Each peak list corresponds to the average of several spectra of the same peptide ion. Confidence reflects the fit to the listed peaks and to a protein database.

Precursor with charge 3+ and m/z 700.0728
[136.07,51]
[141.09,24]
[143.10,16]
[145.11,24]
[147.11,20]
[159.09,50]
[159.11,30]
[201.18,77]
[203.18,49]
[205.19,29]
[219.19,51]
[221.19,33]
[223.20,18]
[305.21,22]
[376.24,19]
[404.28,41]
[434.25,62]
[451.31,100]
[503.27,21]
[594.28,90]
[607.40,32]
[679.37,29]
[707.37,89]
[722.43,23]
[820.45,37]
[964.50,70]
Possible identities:
1. (+304.21)-EC(+57.02)ILSGLLSVDGVK(+304.21), 99%
Modifications: an iTRAQ 8-plex tag on the N-terminus, carbamidomethylation on C2 and an iTRAQ 8-plex tag on K14; Cleavages seen: 8 of 13; Source protein: Guanosine nucleotide diphosphate dissociation inhibitor 2 (GDI2, O24653); Position in protein: 16-29; Organism: Arabidopsis thaliana; Order taken from the database: S5-G6, L7-V10, G12-V13
Peaks accounted for:
y1+ 451.31
y3+ 607.40
y4+ 722.43
b1+ 434.25
b2+ 594.28
b3+ 707.37
b4+ 820.45
b6+ 964.50
a3+ 679.37
whole tag 305.21

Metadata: The sample was sourced from Arabidopsis thaliana. Fragmentation by HCD.